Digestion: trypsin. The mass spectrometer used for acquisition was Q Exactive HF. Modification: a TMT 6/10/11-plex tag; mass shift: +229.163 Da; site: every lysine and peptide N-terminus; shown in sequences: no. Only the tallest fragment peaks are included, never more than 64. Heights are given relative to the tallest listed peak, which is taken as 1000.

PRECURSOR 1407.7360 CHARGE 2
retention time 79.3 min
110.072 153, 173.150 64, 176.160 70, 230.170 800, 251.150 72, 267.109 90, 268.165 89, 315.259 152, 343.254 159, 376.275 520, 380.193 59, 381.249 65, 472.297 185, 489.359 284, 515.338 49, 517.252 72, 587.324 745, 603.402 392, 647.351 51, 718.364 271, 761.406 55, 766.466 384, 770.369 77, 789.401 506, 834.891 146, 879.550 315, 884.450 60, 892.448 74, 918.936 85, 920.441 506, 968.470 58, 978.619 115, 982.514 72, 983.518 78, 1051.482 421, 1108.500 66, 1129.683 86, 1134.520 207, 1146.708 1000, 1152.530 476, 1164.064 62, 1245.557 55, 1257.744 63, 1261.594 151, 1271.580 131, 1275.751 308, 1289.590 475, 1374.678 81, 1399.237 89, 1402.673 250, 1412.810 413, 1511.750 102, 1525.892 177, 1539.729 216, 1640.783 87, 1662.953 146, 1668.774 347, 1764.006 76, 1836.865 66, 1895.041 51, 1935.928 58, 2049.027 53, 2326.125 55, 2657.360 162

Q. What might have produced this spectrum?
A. IEDMAMMTHLHEPAVLYNLK [almost certain]

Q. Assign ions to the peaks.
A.
m/z 376.275: y1
m/z 489.359: y2
m/z 603.402: y3
m/z 766.466: y4
m/z 879.550: y5
m/z 978.619: y6
m/z 1146.708: y8
m/z 1275.751: y9
m/z 1412.810: y10
m/z 1525.892: y11
m/z 1662.953: y12
m/z 1764.006: y13
m/z 1895.041: y14
m/z 343.254: b1
m/z 472.297: b2
m/z 587.324: b3
m/z 718.364: b4
m/z 789.401: b5
m/z 920.441: b6
m/z 1051.482: b7
m/z 1152.530: b8
m/z 1289.590: b9
m/z 1402.673: b10
m/z 1539.729: b11
m/z 770.369: b11++
m/z 1668.774: b12
m/z 834.891: b12++
m/z 1836.865: b14
m/z 918.936: b14++
m/z 1935.928: b15
m/z 968.470: b15++
m/z 2049.027: b16
m/z 2326.125: b18
m/z 1129.683: y8-NH3
m/z 1257.744: y9-H2O
m/z 1134.520: b8-H2O
m/z 1271.580: b9-H2O
m/z 315.259: a1
m/z 761.406: a5
m/z 892.448: a6
m/z 1261.594: a9
m/z 1374.678: a10
m/z 1511.750: a11
m/z 1640.783: a12
m/z 1399.237: prec-NH3++
m/z 251.150: internal HL
m/z 267.109: internal HE
m/z 268.165: internal PAV
m/z 380.193: internal LHE
m/z 381.249: internal PAVL
m/z 517.252: internal HLHE
m/z 110.072: immonium H
m/z 230.170: whole tag